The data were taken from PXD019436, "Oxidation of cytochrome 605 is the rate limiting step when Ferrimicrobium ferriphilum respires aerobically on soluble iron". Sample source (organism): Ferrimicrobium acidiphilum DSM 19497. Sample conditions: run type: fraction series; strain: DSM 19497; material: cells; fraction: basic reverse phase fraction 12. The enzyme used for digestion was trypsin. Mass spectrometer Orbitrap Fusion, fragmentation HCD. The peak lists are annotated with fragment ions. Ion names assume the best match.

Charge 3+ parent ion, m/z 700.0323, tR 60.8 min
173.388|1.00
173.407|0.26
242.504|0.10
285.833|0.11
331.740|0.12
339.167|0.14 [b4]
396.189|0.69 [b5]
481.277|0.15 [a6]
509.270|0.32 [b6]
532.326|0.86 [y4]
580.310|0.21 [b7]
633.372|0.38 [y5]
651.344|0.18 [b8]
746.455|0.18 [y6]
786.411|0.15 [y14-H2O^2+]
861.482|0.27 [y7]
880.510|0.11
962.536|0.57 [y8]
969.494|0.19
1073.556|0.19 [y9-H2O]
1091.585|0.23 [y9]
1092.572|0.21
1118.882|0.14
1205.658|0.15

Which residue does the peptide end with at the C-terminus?
It is arginine (R).

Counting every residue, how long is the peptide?
A total of 20 residues.

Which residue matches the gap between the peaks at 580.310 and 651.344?
The separation is 71.034, consistent with alanine (A) at residue mass 71.037.

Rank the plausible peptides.
[Gln->pyro-Glu]-QGVAGLAADQLETDLTPLFR [secure]

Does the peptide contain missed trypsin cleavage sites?
No, none.

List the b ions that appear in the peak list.
b4, b5, b6, b7 and b8.